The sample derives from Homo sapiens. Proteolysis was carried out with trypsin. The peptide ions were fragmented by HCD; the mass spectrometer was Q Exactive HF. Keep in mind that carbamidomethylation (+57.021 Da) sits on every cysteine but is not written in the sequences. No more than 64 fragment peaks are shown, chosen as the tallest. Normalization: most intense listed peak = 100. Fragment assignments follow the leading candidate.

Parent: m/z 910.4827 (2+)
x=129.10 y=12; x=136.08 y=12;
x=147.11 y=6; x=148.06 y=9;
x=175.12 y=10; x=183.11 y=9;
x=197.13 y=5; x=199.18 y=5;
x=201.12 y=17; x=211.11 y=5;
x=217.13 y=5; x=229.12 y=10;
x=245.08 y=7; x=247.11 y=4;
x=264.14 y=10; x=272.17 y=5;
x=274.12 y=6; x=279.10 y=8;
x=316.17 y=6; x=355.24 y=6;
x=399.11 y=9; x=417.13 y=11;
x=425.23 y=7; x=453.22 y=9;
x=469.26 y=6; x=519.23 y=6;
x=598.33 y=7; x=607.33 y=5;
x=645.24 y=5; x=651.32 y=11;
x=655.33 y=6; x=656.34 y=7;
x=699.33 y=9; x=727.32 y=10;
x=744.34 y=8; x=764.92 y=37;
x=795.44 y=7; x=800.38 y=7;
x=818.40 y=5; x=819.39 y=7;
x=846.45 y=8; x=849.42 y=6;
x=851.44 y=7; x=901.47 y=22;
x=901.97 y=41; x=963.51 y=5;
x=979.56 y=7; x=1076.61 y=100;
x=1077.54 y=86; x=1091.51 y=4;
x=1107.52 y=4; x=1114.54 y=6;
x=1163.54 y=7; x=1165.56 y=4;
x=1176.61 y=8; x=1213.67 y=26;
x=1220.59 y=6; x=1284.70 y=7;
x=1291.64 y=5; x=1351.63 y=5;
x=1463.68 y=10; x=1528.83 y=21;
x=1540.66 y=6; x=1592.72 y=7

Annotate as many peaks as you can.
ion	m/z
y1 +R	175.12
y7	795.44
y9 +AI	979.56
y10 +P	1076.61
y11 +H	1213.67
y12 +A	1284.70
y14 +PF	1528.83
y14^2	764.92
y15^2 +Y	846.45
y11-H2O^2	598.33
b2-H2O	274.12
b4-NH3	519.23
b6-NH3	727.32
a2	264.14
parent-H2O^2	901.47
parent-NH3^2	901.97
int SL-H2O	183.11
int SL	201.12
int PFA	316.17
int PFAH	453.22
Imm-Y	136.08

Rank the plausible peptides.
QYPFAHPAIYSLLSGR (very high)

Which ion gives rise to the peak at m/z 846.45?
mz=846.45; ion=y15^2; description=the last 15 residues (YPFAHPAIYSLLSGR), charge 2+

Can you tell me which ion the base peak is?
The peak at m/z 1076.61 belongs to y10, i.e. the last 10 residues (PAIYSLLSGR), charge 1+.

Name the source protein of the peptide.
Guanine nucleotide exchange protein SMCR8 (SMCR8, Q8TEV9), residues 716 to 731.

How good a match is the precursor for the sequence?
Theoretical m/z = 910.4781, thus error = +5.0 ppm.